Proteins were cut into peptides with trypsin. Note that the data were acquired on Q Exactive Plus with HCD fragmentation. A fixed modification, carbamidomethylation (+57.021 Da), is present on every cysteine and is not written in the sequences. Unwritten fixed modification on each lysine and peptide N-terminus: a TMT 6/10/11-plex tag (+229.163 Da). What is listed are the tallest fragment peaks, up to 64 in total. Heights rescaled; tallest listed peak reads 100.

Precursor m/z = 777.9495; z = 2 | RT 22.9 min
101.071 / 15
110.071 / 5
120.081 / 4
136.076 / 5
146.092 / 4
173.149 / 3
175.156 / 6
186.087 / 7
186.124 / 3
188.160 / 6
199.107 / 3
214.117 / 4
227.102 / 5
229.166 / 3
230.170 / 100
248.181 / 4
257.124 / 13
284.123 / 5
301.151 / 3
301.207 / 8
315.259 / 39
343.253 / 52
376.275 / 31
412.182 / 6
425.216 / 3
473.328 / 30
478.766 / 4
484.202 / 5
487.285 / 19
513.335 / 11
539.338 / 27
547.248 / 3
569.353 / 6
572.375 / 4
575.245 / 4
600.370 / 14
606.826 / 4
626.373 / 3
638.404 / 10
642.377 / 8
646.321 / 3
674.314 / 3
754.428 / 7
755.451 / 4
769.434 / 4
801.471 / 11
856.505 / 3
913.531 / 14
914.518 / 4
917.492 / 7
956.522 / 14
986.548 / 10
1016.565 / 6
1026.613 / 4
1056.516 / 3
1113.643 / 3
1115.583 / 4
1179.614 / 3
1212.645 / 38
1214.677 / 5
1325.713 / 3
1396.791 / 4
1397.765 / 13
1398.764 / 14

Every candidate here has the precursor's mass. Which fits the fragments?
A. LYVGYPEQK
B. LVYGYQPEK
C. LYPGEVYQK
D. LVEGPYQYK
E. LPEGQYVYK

LPEGQYVYK, labeled E.

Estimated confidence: very strong, 99%
Fragment matches:
mz,ion
101.071,Imm-Q
136.076,Imm-Y
230.170,tag ion
284.123,PEG internal
315.259,a1+
343.253,b1+
376.275,y1+
412.182,PEGQ internal
539.338,y2+
569.353,b3+
575.245,PEGQY internal
606.826,y8++
626.373,b4+
638.404,y3+
674.314,PEGQYV internal
754.428,b5+
769.434,p-NH3++
801.471,y4+
917.492,b6+
986.548,y6+
1016.565,b7+
1115.583,y7+
1179.614,b8+
1212.645,y8+